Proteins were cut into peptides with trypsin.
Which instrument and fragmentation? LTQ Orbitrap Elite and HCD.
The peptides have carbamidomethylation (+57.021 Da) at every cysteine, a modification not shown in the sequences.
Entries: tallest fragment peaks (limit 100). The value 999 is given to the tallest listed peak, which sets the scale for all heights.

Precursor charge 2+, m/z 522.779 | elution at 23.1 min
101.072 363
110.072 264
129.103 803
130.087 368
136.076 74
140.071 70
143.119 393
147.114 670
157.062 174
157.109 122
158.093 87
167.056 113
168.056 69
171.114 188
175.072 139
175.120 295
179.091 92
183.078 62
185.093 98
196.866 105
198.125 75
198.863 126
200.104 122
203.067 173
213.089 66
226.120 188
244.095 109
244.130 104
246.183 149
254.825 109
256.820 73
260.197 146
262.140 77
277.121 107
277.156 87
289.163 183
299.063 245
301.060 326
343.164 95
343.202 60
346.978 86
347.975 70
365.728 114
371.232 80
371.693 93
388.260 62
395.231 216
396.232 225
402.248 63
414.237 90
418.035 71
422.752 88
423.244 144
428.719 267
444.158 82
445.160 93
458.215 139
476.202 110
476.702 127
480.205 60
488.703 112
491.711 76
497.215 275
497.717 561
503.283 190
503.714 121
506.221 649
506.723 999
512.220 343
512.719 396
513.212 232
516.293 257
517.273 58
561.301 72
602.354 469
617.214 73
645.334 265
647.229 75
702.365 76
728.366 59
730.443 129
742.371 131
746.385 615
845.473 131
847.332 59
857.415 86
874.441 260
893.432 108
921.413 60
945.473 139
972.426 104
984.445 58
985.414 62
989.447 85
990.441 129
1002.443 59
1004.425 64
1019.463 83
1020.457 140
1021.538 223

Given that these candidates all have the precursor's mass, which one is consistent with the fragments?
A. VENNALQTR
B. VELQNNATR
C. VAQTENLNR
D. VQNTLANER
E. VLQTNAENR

C, VAQTENLNR. Match counts for b and y ions: 3 for A, 2 for B, 9 for C, 2 for D and 3 for E.

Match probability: 99%
Labelled peaks:
immonium Q 101.072
a2 143.119
y1-H2O 157.109
y1-NH3 158.093
b2 171.114
y1 175.120
y2 289.163
y3 402.248
y7-H2O²⁺ 428.719
y4 516.293
y5 645.334
y6-H2O 728.366
y6 746.385
y7-NH3 857.415
y7 874.441
y8 945.473